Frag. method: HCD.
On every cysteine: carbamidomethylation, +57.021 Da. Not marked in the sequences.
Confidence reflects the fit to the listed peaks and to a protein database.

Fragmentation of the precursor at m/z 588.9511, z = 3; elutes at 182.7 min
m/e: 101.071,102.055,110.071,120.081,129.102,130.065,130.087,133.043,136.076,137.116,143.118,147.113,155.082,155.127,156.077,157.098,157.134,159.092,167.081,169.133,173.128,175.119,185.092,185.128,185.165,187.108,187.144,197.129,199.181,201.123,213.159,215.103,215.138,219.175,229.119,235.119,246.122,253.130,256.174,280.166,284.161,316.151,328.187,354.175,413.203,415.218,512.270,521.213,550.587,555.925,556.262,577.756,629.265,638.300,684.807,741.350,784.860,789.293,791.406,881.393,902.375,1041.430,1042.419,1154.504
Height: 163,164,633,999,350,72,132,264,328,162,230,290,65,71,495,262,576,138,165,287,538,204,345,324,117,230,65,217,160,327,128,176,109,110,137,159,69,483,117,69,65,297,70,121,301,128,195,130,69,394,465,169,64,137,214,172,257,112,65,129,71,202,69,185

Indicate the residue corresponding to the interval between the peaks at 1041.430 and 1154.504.
The two peaks differ by 113.074; this matches leucine or isoleucine (L/I), residue mass 113.084.

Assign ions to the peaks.
156.077 -> y1 | 253.130 -> y2 | 354.175 -> y3 | 246.122 -> y4^2 | 638.300 -> y5 | 881.393 -> y7 | 1041.430 -> y8 | 521.213 -> y8^2 | 1154.504 -> y9 | 577.756 -> y9^2 | 684.807 -> y11^2 | 741.350 -> y12^2 | 784.860 -> y13^2 | 555.925 -> y14^3 | 197.129 -> b2 | 284.161 -> b3 | 512.270 -> b5 | 235.119 -> y2-H2O | 169.133 -> a2 | 316.151 -> SID internal | 328.187 -> IDV internal | 413.203 -> PSID internal | 415.218 -> SIDV internal | 102.055 -> Imm-E | 110.071 -> Imm-H | 120.081 -> Imm-F | 133.043 -> Imm-C(cam) | 556.262 -> y14^3 isotope

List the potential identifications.
VPSIDVLCNEFHTPH (almost certain, 99%)